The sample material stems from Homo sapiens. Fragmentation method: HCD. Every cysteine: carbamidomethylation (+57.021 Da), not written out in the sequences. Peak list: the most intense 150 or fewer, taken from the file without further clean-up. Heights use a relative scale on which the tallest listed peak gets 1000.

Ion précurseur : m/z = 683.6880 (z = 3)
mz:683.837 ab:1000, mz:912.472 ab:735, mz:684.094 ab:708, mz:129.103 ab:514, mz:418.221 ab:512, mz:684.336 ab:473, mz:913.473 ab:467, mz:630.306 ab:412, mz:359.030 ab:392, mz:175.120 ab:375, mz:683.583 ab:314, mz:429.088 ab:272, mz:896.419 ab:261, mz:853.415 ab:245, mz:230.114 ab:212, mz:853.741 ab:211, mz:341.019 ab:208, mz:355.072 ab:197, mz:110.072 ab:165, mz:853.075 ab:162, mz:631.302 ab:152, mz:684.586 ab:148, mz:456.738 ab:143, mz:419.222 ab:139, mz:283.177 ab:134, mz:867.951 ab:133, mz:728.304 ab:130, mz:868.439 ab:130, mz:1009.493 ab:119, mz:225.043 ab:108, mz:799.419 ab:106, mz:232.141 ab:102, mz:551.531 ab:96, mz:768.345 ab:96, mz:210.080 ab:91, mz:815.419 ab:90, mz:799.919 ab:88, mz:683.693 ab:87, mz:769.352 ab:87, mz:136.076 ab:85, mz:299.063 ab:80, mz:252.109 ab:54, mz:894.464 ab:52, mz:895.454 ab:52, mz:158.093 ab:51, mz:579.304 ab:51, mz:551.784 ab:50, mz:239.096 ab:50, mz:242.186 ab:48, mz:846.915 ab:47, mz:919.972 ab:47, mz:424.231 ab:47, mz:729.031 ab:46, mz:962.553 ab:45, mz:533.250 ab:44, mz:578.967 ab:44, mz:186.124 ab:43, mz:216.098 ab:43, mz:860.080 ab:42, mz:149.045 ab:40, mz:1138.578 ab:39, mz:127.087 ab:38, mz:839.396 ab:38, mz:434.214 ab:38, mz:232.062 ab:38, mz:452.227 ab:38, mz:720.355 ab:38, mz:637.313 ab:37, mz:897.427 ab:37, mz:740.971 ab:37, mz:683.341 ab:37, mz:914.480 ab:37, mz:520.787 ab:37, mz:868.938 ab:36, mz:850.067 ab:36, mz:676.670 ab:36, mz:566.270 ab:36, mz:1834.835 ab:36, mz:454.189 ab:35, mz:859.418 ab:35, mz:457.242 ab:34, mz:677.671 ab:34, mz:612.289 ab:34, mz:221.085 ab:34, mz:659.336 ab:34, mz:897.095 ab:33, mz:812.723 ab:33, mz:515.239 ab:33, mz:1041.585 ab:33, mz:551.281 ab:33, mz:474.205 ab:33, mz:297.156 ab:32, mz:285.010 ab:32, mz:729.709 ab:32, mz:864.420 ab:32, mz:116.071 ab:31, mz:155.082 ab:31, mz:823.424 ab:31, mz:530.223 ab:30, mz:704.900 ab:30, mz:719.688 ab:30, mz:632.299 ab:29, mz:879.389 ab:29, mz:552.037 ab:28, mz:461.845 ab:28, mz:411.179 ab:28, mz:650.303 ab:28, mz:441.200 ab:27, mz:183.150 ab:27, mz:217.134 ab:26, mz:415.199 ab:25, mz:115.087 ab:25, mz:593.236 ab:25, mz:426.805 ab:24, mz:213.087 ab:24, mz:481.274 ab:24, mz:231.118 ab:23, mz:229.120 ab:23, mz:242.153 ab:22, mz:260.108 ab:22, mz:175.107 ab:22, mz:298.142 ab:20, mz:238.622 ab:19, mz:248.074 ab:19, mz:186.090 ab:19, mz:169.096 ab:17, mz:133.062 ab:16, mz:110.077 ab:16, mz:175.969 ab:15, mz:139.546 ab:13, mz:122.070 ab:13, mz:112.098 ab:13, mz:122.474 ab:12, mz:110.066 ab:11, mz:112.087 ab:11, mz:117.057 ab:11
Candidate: GASVHNAMQLKPGKPN[Deamidated]GWR
How sure: 0.99
Alternatives: nothing close
Chemical formula: C89H141N29O25S
Theoretical neutral mass: 2048.0374 Da
Share of listed intensity explained: 36%
Bond coverage: 13 of 18
Observed mass: 2048.042 Da
Order taken from the database: G1-S3, Q9-L10, G13-K14, G17-W18
Assigned peaks: 110.072 imm. H, 112.087 imm. R-NH3, 127.087 internal PG-CO, 155.082 internal PG, 158.093 y1-NH3, 175.120 y1, 186.124 internal GK, 213.087 internal PN[Deamidated], 216.098 b3, 242.153 internal QL, 242.186 internal LK, 252.109 internal HN, 260.108 internal MQ, 283.177 internal KPG, 297.156 b4-H2O, 418.221 y3, 419.222 y3 isotope, 424.231 a5, 434.214 b5-H2O, 452.227 b5, 454.189 internal HNAM, 456.738 y8^2+, 457.242 y8^2+ isotope, 515.239 y4-H2O, 520.787 y9^2+, 533.250 y4, 566.270 b6, 630.306 y5, 637.313 b7, 683.693 precursor^3+, 768.345 b8, 769.352 b8 isotope, 799.419 y14^2+, 799.919 y14^2+ isotope, 815.419 y7, 867.951 y15^2+, 879.389 b9-NH3, 895.454 y8-NH3, 912.472 y8, 913.473 y8 isotope, 914.480 y8 2nd isotope, 1009.493 b10